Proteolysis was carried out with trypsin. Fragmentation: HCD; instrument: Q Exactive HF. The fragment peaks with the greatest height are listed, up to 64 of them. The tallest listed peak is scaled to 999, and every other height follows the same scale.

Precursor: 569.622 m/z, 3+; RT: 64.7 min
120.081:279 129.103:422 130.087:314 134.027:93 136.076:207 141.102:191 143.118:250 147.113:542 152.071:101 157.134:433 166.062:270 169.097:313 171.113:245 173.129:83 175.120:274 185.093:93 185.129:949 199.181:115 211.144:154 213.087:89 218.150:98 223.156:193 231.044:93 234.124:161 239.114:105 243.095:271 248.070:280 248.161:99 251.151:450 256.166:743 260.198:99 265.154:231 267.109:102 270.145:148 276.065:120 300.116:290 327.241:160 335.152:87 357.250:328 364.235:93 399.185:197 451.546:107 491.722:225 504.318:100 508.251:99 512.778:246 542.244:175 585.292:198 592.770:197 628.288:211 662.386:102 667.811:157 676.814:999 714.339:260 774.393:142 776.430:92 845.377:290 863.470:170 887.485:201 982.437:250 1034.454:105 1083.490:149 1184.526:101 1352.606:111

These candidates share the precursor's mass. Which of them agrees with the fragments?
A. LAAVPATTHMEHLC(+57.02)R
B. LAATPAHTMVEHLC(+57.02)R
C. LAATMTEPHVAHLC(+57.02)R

Choice A (LAAVPATTHMEHLC(+57.02)R). b and y ions matched in the spectrum: 15 for A, 6 for B and 5 for C.

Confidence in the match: 99%
Explained peaks: 141.102 (int(PA-CO)), 143.118 (int(AV-CO)), 157.134 (a2), 169.097 (int(PA)), 171.113 (int(AV)), 175.120 (y1), 185.129 (b2), 223.156 (int(HL-CO)), 239.114 (int(TH)), 251.151 (int(HL)), 256.166 (b3), 267.109 (int(EH)), 270.145 (int(PAT)), 335.152 (y2), 491.722 (y7^2), 508.251 (y13^3), 542.244 (y8^2), 585.292 (y4), 592.770 (y9^2), 628.288 (y10^2), 667.811 (y11-H2O^2), 676.814 (y11^2), 714.339 (y5), 845.377 (y6), 982.437 (y7), 1083.490 (y8), 1184.526 (y9)